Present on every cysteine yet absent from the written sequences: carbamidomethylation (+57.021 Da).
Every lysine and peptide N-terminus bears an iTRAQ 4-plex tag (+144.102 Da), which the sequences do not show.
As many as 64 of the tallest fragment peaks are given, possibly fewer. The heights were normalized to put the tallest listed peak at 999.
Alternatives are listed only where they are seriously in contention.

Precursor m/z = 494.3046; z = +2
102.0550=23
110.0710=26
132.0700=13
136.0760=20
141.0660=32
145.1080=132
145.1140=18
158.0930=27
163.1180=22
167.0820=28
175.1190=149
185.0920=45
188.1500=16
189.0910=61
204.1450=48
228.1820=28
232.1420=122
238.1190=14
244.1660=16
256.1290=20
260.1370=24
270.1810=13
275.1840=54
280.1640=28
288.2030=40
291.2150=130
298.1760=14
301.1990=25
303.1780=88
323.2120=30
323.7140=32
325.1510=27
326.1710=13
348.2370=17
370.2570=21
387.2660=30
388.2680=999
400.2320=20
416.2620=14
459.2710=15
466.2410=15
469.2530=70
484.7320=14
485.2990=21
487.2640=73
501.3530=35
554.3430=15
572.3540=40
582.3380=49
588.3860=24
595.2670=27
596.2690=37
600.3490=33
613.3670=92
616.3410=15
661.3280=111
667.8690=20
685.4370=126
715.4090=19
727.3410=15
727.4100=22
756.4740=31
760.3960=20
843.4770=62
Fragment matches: 291.2150: y1 +K, 388.2680: y2 +P, 501.3530: y3 +I, 588.3860: y4 +S, 685.4370: y5 +P, 756.4740: y6 +A, 232.1420: b1 +S, 303.1780: b2 +A, 400.2320: b3 +P, 487.2640: b4 +S, 600.3490: b5 +I, 370.2570: y2-H2O, 469.2530: b4-H2O, 582.3380: b5-H2O, 204.1450: a1, 275.1840: a2, 459.2710: a4, 572.3540: a5, 485.2990: parent-H2O++, 167.0820: int PS-H2O, 185.0920: int PS, 238.1190: int APS-H2O, 256.1290: int APS, 280.1640: int PSI-H2O, 298.1760: int PSI, 145.1080: whole tag
Assignment: SAPSIPK
P(correct): 0.99
Explained intensity: 65%
Bonds covered: 6 of 6
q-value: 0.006
Residues the ladder does not order: none

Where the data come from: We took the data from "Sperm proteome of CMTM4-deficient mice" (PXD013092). Species of origin: Mus musculus. Conditions of this sample: material: sperm; itraq mix: Cmtm4 knockout and wild type. Proteins were proteolysed with trypsin. Instrument of acquisition: Q Exactive.